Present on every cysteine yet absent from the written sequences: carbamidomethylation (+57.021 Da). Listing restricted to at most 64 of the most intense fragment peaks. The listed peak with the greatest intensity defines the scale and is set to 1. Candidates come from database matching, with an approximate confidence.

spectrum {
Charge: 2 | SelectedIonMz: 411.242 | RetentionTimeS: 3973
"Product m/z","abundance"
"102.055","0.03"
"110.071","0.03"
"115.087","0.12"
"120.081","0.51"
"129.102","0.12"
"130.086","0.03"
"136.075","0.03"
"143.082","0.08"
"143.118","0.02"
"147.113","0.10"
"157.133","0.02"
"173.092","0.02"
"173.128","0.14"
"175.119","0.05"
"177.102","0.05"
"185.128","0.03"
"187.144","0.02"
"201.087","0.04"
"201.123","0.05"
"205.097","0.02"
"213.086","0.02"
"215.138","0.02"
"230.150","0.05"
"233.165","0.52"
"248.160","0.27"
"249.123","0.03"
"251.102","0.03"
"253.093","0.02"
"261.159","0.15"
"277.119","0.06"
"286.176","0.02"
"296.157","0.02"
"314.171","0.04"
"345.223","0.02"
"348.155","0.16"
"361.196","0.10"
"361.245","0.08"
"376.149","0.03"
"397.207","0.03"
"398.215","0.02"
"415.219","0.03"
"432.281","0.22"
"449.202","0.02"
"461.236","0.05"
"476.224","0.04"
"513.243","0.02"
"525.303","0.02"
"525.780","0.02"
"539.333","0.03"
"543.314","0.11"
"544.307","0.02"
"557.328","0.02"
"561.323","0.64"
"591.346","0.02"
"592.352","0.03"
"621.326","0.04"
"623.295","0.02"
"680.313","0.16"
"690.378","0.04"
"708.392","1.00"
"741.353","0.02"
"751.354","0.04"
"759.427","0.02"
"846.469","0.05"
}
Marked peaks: 147.113 = y1 +K | 248.160 = y2 +T | 361.245 = y3 +L | 432.281 = y4 +A | 561.323 = y5 +E | 708.392 = y6 +F | 261.159 = b2 +IF | 461.236 = b4 +EA | 129.102 = y1-H2O | 130.086 = y1-NH3 | 230.150 = y2-H2O | 543.314 = y5-H2O | 690.378 = y6-H2O | 233.165 = a2 | 157.133 = internal AL-CO | 173.092 = internal EA-CO | 185.128 = internal AL | 187.144 = internal LT-CO | 201.087 = internal EA | 215.138 = internal LT | 249.123 = internal FE-CO | 277.119 = internal FE | 286.176 = internal ALT | 314.171 = internal EAL | 348.155 = internal FEA | 415.219 = internal EALT | 102.055 = E immonium | 120.081 = F immonium
Sequence: IFEALTK
P(correct): 0.99
Chemical formula: C39H64N8O11 | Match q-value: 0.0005 | Observed mass: 820.469 Da | Order taken from the database: none

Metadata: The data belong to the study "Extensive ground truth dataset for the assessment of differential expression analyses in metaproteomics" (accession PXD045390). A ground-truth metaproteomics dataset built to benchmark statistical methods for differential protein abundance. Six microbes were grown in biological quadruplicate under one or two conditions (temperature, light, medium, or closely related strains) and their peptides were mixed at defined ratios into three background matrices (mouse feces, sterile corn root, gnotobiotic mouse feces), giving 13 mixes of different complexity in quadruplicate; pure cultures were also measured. Protein digestion was performed with trypsin. The peptide ions were fragmented by HCD; the mass spectrometer was Orbitrap Exploris 480.